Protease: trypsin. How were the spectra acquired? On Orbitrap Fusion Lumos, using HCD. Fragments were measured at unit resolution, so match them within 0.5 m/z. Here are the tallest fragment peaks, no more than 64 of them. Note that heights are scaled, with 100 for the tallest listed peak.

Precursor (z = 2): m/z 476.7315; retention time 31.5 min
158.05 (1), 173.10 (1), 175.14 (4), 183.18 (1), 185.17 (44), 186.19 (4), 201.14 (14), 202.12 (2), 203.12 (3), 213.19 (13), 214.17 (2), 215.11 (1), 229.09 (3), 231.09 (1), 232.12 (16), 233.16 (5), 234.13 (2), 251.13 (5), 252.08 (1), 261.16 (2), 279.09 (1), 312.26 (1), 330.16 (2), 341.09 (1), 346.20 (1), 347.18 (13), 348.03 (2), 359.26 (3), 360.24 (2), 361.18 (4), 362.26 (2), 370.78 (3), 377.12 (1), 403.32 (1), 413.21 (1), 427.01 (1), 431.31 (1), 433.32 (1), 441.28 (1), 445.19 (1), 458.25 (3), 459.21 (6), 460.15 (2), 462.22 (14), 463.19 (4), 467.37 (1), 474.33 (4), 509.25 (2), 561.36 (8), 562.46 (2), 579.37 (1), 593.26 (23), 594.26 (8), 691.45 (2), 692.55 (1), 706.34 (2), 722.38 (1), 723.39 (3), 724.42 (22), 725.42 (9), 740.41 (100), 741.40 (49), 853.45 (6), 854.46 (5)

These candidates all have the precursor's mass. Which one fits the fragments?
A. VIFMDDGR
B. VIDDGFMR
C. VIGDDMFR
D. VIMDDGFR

Answer: A
b and y ion matches: 11 for A, 6 for B, 6 for C and 7 for D.

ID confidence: 95%
Fragment matches: 175.14 [y1], 185.17 [a2], 213.19 [b2], 232.12 [y2], 347.18 [y3], 360.24 [b3], 370.78 [y6++], 462.22 [y4], 463.19 [y4 isotope], 593.26 [y5], 594.26 [y5 isotope], 723.39 [y6-NH3], 740.41 [y6], 741.40 [y6 isotope], 853.45 [y7]